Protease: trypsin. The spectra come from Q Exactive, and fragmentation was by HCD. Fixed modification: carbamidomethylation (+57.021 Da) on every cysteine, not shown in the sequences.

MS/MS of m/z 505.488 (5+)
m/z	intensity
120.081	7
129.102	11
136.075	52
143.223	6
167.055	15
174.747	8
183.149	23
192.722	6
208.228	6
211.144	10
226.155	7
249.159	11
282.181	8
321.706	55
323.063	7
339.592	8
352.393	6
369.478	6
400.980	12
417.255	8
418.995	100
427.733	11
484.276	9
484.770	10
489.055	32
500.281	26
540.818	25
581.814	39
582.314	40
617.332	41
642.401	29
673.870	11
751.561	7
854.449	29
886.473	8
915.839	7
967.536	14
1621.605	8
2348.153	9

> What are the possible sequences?
MLRPLNELLPLAYIEDPKKNR
Confidence: 99%
Also possible: none

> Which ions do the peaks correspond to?
mz,ion
136.075,immonium Y
183.149,PL-CO internal
211.144,PL internal
226.155,PK internal
282.181,PLA internal
321.706,y5++
417.255,y3
427.733,b7++
484.276,b8++
500.281,y8++
540.818,b9++
581.814,y9++
582.314,y9++ iso1
617.332,y10++
642.401,y5
673.870,y11++
854.449,b7
886.473,y7
967.536,b8

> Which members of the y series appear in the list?
y3, y5, y7, y8, y9, y10 and y11.

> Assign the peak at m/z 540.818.
m/z 540.818 is identified as b9++, representing the first 9 residues (MLRPLNELL), charge 2+.

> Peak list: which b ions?
b7, b8 and b9.

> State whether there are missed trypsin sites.
Cleavage did not occur after K18 and K19; the total is 2.